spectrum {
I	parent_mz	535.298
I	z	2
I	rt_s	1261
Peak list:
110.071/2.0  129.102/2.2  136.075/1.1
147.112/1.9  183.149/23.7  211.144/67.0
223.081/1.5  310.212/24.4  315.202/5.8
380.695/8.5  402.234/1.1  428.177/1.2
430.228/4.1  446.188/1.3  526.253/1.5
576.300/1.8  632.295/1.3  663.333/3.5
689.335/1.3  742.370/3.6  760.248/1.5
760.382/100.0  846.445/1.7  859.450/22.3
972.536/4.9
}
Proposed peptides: {"PLVPSSSSPAK": "confident"}
Modifications: none; Molecular formula: C47H80N12O16; Calculated mass: 1068.5815 Da; Share of listed intensity explained: 95%; Termini: one end was not made by the enzyme
Assignments:
129.10,y_1-H2O
147.11,y_1
183.15,a_2
211.14,b_2
310.21,b_3
315.20,y_3
380.70,y_8++
402.23,y_4
430.23,y_9++
446.19,internal PSSSS
576.30,y_6
663.33,y_7
742.37,y_8-H2O
760.38,y_8
859.45,y_9
972.54,y_10

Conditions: Sample details: run type: standard; material: synthetic tryptic peptide pool. Which instrument and fragmentation? Orbitrap Fusion ETD and HCD. Origin: chemical peptide synthesis.